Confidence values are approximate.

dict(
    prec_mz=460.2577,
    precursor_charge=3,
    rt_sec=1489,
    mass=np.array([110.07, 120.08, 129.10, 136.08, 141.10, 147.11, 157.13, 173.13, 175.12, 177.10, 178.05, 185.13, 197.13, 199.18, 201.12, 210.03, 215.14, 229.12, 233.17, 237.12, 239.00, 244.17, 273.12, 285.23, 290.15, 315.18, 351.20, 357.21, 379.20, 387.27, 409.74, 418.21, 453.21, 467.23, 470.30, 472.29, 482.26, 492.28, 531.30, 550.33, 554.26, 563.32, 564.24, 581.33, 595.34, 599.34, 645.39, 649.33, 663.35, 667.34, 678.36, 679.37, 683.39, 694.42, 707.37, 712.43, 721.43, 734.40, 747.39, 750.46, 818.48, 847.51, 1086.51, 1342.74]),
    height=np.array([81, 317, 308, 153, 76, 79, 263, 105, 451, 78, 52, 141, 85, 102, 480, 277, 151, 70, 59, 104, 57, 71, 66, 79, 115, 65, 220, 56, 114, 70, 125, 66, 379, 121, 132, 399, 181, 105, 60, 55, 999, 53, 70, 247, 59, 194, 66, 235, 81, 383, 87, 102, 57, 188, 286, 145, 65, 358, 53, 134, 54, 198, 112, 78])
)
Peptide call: EIKEVLLTYDR (high)
Molecular formula: C62H103N15O20
Mass error: +0.6 ppm
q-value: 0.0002
Protein match: Ribosomal protein S9, putative (ACA1_268880, L8H2M8)
Residues: 111-121
Precursor neutral mass: 1377.751 Da
Residues the ladder does not order: E1-V5
Fragment annotation:
- imm(Y), 136.08
- y1, 175.12
- a2, 215.14
- y2-NH3, 273.12
- y2, 290.15
- int(KEV), 357.21
- y3, 453.21
- int(IKEV), 470.30
- b4-H2O, 482.26
- y4, 554.26
- b5-H2O, 581.33
- b5, 599.34
- y5-H2O, 649.33
- y5, 667.34
- b6-H2O, 694.42
- b6, 712.43

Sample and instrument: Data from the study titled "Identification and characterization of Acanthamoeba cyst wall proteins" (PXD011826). Sampled organism(s): Acanthamoeba castellanii str. Neff. Proteomic identification of cyst wall proteins of Acanthamoeba castellanii from purified mature cyst walls. Biological replicates were digested in solution or in gel with trypsin or chymotrypsin and analysed by LC-MS/MS to identify lectin families. Proteins were digested with trypsin.